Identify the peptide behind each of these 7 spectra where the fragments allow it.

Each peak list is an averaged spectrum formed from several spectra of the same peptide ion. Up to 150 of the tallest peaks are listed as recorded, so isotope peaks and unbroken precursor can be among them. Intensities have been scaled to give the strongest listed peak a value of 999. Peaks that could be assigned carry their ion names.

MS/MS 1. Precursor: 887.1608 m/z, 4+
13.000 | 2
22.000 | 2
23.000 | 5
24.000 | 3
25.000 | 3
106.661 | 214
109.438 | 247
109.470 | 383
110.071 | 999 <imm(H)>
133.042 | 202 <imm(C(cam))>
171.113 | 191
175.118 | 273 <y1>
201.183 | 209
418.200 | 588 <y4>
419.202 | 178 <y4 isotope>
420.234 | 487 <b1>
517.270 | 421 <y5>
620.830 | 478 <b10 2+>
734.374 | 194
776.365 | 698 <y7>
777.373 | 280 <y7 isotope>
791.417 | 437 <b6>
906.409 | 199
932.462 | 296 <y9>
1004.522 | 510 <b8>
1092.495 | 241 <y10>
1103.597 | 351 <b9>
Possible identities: {"[+304.2054]-DATAAGVNVHYYEDESAPTGTC[+57.0215]GVC[+57.0215]VVGGER": "fairly high"}
PTMs: an iTRAQ 8-plex tag on the N-terminus, carbamidomethylation on C22 and carbamidomethylation on C25 | Calculated monoisotopic mass: 3544.6142 Da | Protein's organism: Arabidopsis thaliana | Residues the ladder does not order: A2-G6, V7-N8, Y11-T21, G23-V24, C25-V26, G28-E30

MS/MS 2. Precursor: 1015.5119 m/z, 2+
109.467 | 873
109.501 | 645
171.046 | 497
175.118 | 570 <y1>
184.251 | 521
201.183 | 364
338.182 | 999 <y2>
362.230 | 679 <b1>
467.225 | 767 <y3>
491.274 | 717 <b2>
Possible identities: {"[+304.2054]-GELQC[+57.0215]IGATTIDEYR": "low", "[+304.2054]-GELQC[+57.0215]IGATTLDEYR": "low"}
These differ only by I and L, which have the same mass.

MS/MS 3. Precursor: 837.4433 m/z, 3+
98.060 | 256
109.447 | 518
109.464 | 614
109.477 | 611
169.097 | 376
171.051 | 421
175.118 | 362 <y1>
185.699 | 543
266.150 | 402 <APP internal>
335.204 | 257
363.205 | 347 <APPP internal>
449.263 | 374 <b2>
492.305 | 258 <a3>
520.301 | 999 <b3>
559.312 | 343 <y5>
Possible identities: {"[+304.2054]-GSAPSSAPPPAPAASQTTAPSVTR": "low"}

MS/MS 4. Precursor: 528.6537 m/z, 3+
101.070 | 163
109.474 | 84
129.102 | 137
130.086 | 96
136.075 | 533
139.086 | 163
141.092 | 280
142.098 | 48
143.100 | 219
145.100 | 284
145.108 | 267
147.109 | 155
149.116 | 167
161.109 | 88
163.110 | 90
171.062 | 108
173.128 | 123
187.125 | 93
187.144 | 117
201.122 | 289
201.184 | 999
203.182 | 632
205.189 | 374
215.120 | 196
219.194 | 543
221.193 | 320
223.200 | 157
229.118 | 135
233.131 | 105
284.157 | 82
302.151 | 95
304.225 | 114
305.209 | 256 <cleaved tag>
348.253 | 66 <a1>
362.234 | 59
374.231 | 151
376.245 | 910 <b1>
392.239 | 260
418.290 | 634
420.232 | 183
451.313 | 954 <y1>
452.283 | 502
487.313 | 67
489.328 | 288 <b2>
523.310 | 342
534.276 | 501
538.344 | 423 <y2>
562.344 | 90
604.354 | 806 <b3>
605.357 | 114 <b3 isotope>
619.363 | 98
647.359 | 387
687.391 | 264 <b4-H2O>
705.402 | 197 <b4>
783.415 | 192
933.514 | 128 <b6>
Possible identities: {"[+304.2054]-ALDTLDLSK[+304.2054]": "high"}
PTMs: an iTRAQ 8-plex tag on the N-terminus and an iTRAQ 8-plex tag on K9 | Calculated monoisotopic mass: 1582.9391 Da | Residues the ladder does not order: L5-D6

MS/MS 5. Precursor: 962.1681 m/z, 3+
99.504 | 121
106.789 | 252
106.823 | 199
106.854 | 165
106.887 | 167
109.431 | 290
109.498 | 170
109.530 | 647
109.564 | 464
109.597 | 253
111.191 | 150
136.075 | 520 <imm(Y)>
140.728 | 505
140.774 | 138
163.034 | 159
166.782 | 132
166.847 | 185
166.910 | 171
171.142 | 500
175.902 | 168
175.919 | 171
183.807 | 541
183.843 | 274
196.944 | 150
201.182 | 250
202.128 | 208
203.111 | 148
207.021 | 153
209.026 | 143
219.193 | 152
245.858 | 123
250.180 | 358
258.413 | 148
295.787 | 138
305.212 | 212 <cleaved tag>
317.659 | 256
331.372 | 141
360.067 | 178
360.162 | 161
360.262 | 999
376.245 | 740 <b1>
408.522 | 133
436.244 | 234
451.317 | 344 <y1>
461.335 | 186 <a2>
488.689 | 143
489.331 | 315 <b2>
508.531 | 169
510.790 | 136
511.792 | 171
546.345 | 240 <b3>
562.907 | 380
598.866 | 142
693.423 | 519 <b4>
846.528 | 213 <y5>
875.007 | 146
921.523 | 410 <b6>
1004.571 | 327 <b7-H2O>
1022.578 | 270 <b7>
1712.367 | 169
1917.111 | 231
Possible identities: {"[+304.2054]-AIGFIDTMIEYSYN[+0.9840]N[+0.9840]GPIQK[+304.2054]": "fairly high"}
PTMs: an iTRAQ 8-plex tag on the N-terminus, deamidation on N14, deamidation on N15 and an iTRAQ 8-plex tag on K20 | Calculated monoisotopic mass: 2883.4826 Da | Protein's organism: Arabidopsis thaliana | Residues the ladder does not order: I5-D6, M8-N15, G16-Q19

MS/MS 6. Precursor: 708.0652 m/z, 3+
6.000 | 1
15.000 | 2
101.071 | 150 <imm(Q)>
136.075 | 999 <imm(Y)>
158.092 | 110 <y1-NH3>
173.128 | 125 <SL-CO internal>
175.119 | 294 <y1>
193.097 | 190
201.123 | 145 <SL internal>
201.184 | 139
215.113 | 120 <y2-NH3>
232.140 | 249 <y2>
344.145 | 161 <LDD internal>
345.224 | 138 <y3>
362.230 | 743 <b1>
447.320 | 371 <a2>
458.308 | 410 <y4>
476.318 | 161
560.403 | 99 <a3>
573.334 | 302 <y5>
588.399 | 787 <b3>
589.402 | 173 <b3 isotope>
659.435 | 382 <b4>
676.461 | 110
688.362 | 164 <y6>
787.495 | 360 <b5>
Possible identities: {"[+304.2054]-GILAQLGYNSLDDIIGR": "high"}
PTMs: an iTRAQ 8-plex tag on the N-terminus | Calculated monoisotopic mass: 2121.1737 Da | Protein's organism: Arabidopsis thaliana | Residues the ladder does not order: L6-L11

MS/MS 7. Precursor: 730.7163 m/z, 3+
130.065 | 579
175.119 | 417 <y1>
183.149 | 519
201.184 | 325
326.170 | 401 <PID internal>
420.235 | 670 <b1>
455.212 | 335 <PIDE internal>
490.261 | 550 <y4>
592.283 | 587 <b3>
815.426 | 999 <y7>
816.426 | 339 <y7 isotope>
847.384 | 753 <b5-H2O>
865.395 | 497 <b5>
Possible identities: {"[+304.2054]-N[+0.9840]GDWSIVQGLPIDEVSR": "fairly high"}
PTMs: an iTRAQ 8-plex tag on the N-terminus and deamidation on N1 | Calculated monoisotopic mass: 2189.1271 Da | Protein's organism: Arabidopsis thaliana | Residues the ladder does not order: G2-D3, W4-S5, I6-L10, P11-D13, E14-S16

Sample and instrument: The sample was obtained from Arabidopsis thaliana. Method used for fragmentation: HCD.